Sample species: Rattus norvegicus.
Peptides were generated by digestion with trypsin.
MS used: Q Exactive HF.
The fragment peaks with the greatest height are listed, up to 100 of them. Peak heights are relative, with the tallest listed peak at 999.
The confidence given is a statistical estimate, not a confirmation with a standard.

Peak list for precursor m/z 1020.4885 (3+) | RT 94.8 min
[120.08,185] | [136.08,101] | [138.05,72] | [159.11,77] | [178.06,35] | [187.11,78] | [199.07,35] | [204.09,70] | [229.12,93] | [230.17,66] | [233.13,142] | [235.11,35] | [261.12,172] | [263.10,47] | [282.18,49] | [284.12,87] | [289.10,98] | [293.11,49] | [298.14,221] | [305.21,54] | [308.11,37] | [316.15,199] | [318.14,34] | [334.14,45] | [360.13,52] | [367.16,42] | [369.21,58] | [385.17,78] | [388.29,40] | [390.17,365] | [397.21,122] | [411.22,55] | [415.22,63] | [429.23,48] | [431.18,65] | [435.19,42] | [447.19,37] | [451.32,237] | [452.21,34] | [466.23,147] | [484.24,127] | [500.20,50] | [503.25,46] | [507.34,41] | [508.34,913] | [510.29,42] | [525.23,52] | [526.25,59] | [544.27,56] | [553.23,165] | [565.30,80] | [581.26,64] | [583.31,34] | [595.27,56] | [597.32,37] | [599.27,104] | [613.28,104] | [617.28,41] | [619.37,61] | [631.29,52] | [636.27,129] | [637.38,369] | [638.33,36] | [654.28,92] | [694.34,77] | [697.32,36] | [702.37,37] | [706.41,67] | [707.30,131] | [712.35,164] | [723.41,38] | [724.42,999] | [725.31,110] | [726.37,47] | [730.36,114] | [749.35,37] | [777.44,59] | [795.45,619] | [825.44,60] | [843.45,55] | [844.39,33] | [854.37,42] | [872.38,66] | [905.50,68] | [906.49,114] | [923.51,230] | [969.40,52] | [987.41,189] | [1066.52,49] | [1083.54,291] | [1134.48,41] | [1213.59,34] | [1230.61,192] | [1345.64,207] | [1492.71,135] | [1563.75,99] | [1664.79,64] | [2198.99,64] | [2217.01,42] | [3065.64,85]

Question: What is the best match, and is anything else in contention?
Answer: LDSVESVLPYEYTAFDFC[Carbamidomethyl]QASEGK[TMTpro], probability 99%

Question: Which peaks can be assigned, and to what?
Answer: imm(F) = 120.08, imm(Y) = 136.08, int. SV-CO = 159.11, int. SV = 187.11, b2 = 229.12, int. PY-CO = 233.13, int. FD-CO = 235.11, int. PY = 261.12, int. FD = 263.10, int. C[Carbamidomethyl]Q = 289.10, int. YE = 293.11, b3-H2O = 298.14, tag ion = 305.21, int. FC[Carbamidomethyl] = 308.11, b3 = 316.15, int. AFD = 334.14, int. C[Carbamidomethyl]QA = 360.13, int. PYE = 390.17, b4-H2O = 397.21, b4 = 415.22, int. ESVL = 429.23, int. DSVE = 431.18, int. TAFD = 435.19, y1 = 451.32, int. LPYE = 503.25, y2 = 508.34, b5-H2O = 526.25, b5 = 544.27, int. PYEY = 553.23, b6-H2O = 613.28, y3-H2O = 619.37, b6 = 631.29, y3 = 637.38, int. PYEYT = 654.28, a7 = 702.37, y4-H2O = 706.41, b7-H2O = 712.35, y4 = 724.42, int. PYEYTA = 725.31, b7 = 730.36, y5-H2O = 777.44, y5 = 795.45, b8-H2O = 825.44, b8 = 843.45, y6-H2O = 905.50, y6-NH3 = 906.49, y6 = 923.51, y7-NH3 = 1066.52, y7 = 1083.54, y8-NH3 = 1213.59, y8 = 1230.61, y9 = 1345.64, y10 = 1492.71, y11 = 1563.75, y12 = 1664.79, y16-H2O = 2198.99, y16 = 2217.01

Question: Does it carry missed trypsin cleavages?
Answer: Zero missed sites.

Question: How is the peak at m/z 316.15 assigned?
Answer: The peak at m/z 316.15 is assigned to b3, which represents the first 3 residues (LDS), charge 1+.

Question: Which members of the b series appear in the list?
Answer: b2, b3, b4, b5, b6, b7 and b8.

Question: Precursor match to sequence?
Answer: The deviation from the calculated m/z of 1020.4887 is -0.2 ppm.